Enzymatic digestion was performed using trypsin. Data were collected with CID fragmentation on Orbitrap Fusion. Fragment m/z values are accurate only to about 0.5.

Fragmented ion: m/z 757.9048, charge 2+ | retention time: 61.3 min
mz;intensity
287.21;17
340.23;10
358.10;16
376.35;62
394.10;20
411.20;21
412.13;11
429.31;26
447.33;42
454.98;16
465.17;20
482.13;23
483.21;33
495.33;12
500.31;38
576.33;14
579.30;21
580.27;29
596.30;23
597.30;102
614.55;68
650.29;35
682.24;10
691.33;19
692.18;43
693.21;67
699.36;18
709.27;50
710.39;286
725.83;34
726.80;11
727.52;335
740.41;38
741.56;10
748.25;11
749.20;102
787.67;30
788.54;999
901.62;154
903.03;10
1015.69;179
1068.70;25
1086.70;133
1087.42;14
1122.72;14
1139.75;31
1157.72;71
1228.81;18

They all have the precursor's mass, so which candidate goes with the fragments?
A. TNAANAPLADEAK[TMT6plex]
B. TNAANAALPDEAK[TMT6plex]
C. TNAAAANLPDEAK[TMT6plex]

Best fit: C

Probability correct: 0.99
Assigned peaks:
mz,ion
376.35,y1
447.33,y2
788.54,y5
901.62,y6
1015.69,y7
1086.70,y8
1157.72,y9
287.21,b3
429.31,b5
500.31,b6
614.55,b7
727.52,b8
340.23,b4-H2O
411.20,b5-H2O
483.21,b6-NH3
596.30,b7-H2O
597.30,b7-NH3
710.39,b8-NH3
749.20,prec-H2O++